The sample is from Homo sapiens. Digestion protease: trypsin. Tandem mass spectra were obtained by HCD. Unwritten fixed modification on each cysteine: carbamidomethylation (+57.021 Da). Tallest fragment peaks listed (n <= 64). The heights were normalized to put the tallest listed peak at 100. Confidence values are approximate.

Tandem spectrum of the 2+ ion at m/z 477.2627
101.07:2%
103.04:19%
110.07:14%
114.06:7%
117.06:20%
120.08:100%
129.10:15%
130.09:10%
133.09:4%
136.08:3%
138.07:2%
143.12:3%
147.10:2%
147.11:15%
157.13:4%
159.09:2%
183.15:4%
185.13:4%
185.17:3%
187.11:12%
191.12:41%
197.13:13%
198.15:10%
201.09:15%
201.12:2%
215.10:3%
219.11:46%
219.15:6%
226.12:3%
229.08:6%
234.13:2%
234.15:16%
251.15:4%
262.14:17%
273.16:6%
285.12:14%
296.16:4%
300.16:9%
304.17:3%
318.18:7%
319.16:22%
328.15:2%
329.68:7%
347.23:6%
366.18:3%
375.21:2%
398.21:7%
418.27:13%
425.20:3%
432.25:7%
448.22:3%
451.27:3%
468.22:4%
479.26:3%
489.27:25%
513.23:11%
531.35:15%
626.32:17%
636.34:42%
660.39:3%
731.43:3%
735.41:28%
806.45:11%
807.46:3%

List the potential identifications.
FAVFGLGN(+0.98)K (confidence 99%)

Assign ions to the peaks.
120.08 F immonium
219.11 b2
636.34 y6
191.12 a2
735.41 y7
489.27 y5
319.16 y3
262.14 y2
147.11 y1
129.10 y1-H2O
806.45 y8
130.09 y1-NH3
318.18 b3
432.25 y4
304.17 internal VFG
375.21 internal AVFG

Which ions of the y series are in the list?
y1, y2, y3, y4, y5, y6, y7 and y8.

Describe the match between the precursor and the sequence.
That is an error of +9.5 ppm, since the calculated m/z is 477.2582.

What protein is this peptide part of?
NADPH--cytochrome P450 reductase (POR, P16435), residues 168 to 176.